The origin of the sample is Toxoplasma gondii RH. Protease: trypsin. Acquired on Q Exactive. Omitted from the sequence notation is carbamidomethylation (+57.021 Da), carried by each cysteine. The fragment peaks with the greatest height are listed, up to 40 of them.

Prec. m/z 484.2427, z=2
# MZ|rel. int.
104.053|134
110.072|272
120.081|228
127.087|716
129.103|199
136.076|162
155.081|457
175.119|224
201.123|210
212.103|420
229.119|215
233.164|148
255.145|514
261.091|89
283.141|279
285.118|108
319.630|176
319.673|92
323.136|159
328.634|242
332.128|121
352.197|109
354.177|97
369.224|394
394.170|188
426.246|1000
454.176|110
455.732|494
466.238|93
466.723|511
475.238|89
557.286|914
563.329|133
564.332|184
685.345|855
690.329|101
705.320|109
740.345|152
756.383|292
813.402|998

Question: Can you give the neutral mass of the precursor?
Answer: Mass (neutral) 966.471 Da, computed as (m/z − 1.00728) × 2.

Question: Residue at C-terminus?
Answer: Arginine, R.

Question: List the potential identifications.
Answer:
1. GPGAQMGPPR (prob. 99%)

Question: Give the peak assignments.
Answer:
104.053: imm. M
127.087: a2
155.081: b2
175.119: y1
212.103: b3
255.145: y2-17
283.141: b4
352.197: y3-17
354.177: internal PGAQ
369.224: y3
394.170: b5-17
426.246: y4
455.732: y9(2+)
475.238: p-18(2+)
557.286: y5
685.345: y6
756.383: y7
813.402: y8

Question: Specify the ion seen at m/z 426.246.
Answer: m/z 426.246 = y4; the last 4 residues (GPPR), charge 1+.